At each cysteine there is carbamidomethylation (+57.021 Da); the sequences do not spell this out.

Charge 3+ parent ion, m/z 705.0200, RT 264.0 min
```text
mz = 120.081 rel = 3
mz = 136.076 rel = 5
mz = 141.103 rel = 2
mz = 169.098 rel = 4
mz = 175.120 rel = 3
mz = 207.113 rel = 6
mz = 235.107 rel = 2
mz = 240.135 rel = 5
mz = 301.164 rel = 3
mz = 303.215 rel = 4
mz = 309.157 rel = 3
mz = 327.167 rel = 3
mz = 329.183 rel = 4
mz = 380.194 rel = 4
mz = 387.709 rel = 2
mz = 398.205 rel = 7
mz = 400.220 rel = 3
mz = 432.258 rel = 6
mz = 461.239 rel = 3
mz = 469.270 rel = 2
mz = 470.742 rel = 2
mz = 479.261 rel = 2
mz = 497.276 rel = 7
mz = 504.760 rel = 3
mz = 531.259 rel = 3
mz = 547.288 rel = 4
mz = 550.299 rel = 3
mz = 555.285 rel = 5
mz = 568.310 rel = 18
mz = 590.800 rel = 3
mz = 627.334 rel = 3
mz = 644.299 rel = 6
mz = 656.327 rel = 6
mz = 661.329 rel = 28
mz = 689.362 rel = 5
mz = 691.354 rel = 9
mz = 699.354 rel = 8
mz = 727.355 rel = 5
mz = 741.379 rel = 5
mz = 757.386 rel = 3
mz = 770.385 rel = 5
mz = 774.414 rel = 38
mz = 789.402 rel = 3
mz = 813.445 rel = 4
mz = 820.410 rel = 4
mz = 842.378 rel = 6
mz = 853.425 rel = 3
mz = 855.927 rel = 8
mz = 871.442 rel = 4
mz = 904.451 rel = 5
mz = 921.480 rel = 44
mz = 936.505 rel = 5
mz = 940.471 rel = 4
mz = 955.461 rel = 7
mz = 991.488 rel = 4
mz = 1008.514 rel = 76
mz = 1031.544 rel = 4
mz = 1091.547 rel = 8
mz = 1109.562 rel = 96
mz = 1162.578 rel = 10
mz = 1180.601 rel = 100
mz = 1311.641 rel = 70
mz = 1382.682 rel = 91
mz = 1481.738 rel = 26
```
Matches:
1) YAPAASAVAMATSFLNDEKR, secure, 99%
Mods: none; Chemical formula: C92H145N25O30S; Monoisotopic mass: 2112.0310 Da; Precursor error: +3.4 ppm; Share of listed intensity explained: 86%; Backbone bonds with an ion: 16 of 19; Organism: Toxoplasma gondii; Measured neutral mass: 2112.038 Da; Residues whose order the peaks leave open: Y1-A2, P3-A4, S6-A7
Fragment assignments: 120.081 -> imm. F, 136.076 -> imm. Y, 141.103 -> internal AP-CO, 169.098 -> internal AP, 175.120 -> y1, 207.113 -> a2, 235.107 -> b2, 240.135 -> internal APA, 303.215 -> y2, 327.167 -> internal PAAS, 329.183 -> internal ASAV, 387.709 -> y6 2+, 398.205 -> internal PAASA, 432.258 -> y3, 461.239 -> y7 2+, 497.276 -> internal PAASAV, 504.760 -> y8 2+, 547.288 -> y4, 555.285 -> y9 2+, 590.800 -> y10 2+, 644.299 -> y5-NH3, 656.327 -> y11 2+, 661.329 -> y5, 741.379 -> y13 2+, 757.386 -> y6-NH3, 774.414 -> y6, 820.410 -> y15 2+, 855.927 -> y16 2+, 904.451 -> y7-NH3, 921.480 -> y7, 991.488 -> y8-NH3, 1008.514 -> y8, 1091.547 -> y9-H2O, 1109.562 -> y9, 1162.578 -> y10-H2O, 1180.601 -> y10, 1311.641 -> y11, 1382.682 -> y12, 1481.738 -> y13

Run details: The study covers Homo sapiens and Toxoplasma gondii RH. Conditions of this sample: strain: RH AP2XII-1 mAID / AP2XI-2 mAID; material: infected human foreskin fibroblast cells; genotype: AP2XII-1 and AP2XI-2 conditional double knockdown (auxin-inducible degron); treatment: indole-3-acetic acid (AP2 depletion); time: 48 h; medium: DMEM with 10% fetal bovine serum. enzyme=trypsin. The instrument in this experiment was Q Exactive HF.